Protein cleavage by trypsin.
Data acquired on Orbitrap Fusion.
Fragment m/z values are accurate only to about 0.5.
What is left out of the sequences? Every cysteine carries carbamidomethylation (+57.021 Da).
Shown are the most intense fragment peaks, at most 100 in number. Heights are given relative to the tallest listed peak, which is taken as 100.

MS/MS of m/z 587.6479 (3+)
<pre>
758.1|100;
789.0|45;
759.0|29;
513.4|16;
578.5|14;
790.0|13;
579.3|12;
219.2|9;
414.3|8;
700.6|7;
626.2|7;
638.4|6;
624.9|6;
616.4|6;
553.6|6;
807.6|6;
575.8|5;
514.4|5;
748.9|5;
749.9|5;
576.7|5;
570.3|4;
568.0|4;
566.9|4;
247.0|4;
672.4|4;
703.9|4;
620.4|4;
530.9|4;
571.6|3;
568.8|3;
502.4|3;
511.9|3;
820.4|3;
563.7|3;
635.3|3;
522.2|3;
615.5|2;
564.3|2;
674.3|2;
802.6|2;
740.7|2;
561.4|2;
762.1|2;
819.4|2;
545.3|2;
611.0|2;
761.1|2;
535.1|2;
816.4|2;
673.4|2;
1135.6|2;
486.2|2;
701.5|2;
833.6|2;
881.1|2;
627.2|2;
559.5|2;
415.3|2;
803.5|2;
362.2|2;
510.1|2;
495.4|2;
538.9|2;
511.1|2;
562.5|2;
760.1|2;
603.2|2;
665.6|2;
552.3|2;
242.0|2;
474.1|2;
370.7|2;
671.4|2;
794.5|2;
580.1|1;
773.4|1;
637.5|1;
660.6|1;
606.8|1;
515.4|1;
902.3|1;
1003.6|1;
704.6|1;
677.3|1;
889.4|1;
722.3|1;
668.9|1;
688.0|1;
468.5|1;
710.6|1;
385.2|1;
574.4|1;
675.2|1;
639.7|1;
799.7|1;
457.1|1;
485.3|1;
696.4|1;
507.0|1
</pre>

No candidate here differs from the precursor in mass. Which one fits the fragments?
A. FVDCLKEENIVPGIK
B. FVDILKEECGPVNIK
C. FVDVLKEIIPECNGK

The answer is A.

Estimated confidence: near certain
Fragment annotation: y4 at 414.3; y5 at 513.4; y11^2 at 620.4; y12^2 at 700.6; y13^2 at 758.1; b2 at 247.0; b4 at 522.2; b5 at 635.3; b9 at 1135.6; b10^2 at 624.9; b11^2 at 674.3; a2 at 219.2; y4 isotope at 415.3; y5 isotope at 514.4